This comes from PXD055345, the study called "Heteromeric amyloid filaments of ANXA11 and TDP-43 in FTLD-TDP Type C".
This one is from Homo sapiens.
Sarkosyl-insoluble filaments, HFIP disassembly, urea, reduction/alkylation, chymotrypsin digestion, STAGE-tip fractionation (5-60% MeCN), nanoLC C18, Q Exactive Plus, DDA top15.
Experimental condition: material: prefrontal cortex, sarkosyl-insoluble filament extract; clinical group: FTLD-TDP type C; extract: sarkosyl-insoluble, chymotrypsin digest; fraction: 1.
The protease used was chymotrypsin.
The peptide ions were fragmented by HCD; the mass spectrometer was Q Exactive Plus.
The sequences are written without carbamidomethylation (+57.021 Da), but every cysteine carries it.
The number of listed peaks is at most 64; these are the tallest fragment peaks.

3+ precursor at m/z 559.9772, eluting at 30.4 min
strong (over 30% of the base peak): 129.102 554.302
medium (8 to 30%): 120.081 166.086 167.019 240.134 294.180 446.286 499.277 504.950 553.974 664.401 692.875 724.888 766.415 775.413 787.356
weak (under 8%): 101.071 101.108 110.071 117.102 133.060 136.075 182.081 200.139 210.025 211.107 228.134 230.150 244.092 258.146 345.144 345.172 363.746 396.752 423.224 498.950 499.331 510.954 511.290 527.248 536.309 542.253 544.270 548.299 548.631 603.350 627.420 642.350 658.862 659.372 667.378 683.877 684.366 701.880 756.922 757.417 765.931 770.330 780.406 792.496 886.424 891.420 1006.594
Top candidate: KTDQAQDVKKIEKF
Probability: 99%
Precursor error: +0.0 ppm
Backbone bonds with an ion: 13 of 13
Protein match: Signal recognition particle 9 kDa protein (SRP9, P49458)
Residues: 52-65
Taxon: Homo sapiens
Observed mass: 1676.910 Da
Residues whose order the peaks leave open: none
Labelled peaks: 101.071 imm. Q | 101.108 a1 | 120.081 imm. F | 166.086 y1 | 230.150 b2 | 240.134 int. EK-H2O | 244.092 int. DQ | 258.146 int. EK | 294.180 y2 | 396.752 y6 2+ | 423.224 y3 | 446.286 y7 2+ | 527.248 b5-NH3 | 536.309 y4 | 544.270 b5 | 553.974 p-H2O 3+ | 554.302 p-NH3 3+ | 603.350 y10 2+ | 658.862 y11-NH3 2+ | 664.401 y5 | 667.378 y11 2+ | 684.366 b12-NH3 2+ | 692.875 b12 2+ | 724.888 y12 2+ | 756.922 b13 2+ | 757.417 b13 2+ M+1 | 766.415 y13-H2O 2+ | 770.330 b7-NH3 | 775.413 y13 2+ | 787.356 b7 | 792.496 y6 | 886.424 b8 | 1006.594 y8